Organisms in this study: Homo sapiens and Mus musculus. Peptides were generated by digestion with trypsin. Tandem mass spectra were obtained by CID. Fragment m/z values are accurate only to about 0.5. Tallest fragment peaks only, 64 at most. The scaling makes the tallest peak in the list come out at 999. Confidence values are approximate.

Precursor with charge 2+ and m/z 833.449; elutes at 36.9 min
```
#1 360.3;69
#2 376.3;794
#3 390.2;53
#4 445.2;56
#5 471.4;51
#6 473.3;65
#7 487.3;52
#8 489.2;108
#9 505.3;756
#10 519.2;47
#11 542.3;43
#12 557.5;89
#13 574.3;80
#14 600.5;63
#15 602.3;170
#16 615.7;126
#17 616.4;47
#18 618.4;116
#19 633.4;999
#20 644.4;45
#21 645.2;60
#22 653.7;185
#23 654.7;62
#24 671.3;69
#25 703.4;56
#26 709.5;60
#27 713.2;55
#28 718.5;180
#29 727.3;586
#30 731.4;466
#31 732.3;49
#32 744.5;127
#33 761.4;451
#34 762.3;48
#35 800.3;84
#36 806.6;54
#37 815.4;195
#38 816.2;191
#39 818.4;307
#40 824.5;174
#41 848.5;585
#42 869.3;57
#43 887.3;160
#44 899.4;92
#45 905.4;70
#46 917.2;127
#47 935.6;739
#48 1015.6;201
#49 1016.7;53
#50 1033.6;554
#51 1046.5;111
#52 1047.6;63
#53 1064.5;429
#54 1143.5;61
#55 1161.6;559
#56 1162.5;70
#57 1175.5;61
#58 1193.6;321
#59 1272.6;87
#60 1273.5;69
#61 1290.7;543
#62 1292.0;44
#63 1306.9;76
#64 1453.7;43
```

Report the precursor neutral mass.
The calculation (m/z − 1.00728) × 2 returns 1664.883 Da.

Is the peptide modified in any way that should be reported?
Yes. Reportable: a TMT 6/10/11-plex tag on K12.

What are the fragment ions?
376.3 -> y1, 505.3 -> y2, 633.4 -> y3, 761.4 -> y4, 848.5 -> y5, 935.6 -> y6, 1064.5 -> y7, 1193.6 -> y8, 653.7 -> y9^2, 1453.7 -> y10, 727.3 -> y10^2, 360.3 -> b3, 473.3 -> b4, 602.3 -> b5, 731.4 -> b6, 818.4 -> b7, 905.4 -> b8, 1033.6 -> b9, 1161.6 -> b10, 1290.7 -> b11, 487.3 -> y2-18, 616.4 -> y3-17, 744.5 -> y4-17, 1046.5 -> y7-18, 1175.5 -> y8-18, 718.5 -> y10-18^2, 800.3 -> b7-18, 1015.6 -> b9-18, 1143.5 -> b10-18, 1272.6 -> b11-18, 574.3 -> a5, 703.4 -> a6, 824.5 -> prec-18^2, 732.3 -> b6 M+1, 762.3 -> y4 M+1, 1016.7 -> b9-18 M+1, 1162.5 -> b10 M+1, 1273.5 -> b11-18 M+1

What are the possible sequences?
IVFLEESSQQEK[TMT6plex] (secure, 99%)

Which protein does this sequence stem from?
Guanine deaminase (Gda, Q9R111, Mus musculus), residues 42 to 53; the same sequence is also encoded elsewhere (other genes: 1).

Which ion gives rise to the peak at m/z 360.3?
The ion b3 accounts for m/z 360.3: the first 3 residues (IVF), charge 1+.

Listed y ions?
y1, y2, y3, y4, y5, y6, y7, y8, y9 and y10.